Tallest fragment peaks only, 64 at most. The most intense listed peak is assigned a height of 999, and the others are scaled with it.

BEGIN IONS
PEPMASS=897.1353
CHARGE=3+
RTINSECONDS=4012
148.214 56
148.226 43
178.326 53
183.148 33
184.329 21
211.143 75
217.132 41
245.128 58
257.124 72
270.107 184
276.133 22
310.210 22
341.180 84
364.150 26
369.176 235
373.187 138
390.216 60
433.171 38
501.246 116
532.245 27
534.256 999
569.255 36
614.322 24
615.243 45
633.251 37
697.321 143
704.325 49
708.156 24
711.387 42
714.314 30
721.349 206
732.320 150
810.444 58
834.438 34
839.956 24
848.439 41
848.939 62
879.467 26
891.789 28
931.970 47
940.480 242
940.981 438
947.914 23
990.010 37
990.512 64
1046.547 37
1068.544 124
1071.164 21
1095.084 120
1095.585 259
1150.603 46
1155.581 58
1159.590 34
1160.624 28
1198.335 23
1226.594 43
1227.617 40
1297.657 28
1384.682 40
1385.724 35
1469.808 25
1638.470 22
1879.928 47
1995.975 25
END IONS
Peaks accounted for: 217.132 is a2, 245.128 is b2, 310.210 is internal-PLV, 373.187 is b3, 501.246 is b4, 704.325 is y7-NH3, 711.387 is b6, 721.349 is y7, 810.444 is b7, 834.438 is y8, 848.439 is y17^2, 848.939 is y17^2 iso1, 931.970 is y19-NH3^2, 940.480 is y19^2, 940.981 is y19^2 iso1, 990.010 is y20^2, 990.512 is y20^2 iso1, 1046.547 is y21^2, 1068.544 is y10, 1095.084 is y22^2, 1095.585 is y22^2 iso1, 1150.603 is y23-NH3^2, 1155.581 is y11, 1226.594 is y12, 1297.657 is y13, 1384.682 is y14, 1879.928 is y19
Sequences that fit:
- PFQQPLVPSPTLSAASPHLPSSSTSR: 99%
Formula: C119H189N33O38 | Error: -1.1 ppm | Intensity explained: 47% | Bond coverage: 14 of 25 | Order taken from the database: P1-F2, P8-S9, P10-L12, P17-H18, P20-R26

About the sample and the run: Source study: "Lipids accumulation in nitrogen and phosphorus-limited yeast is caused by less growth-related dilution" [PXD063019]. The study's record names Yarrowia lipolytica and Rhodotorula toruloides. Recorded for this sample: strain: IFO0880; material: cells; method: label-free data-dependent acquisition, Orbitrap Fusion Lumos. Peptides were produced with trypsin as the protease. MS2 fragmentation method: HCD.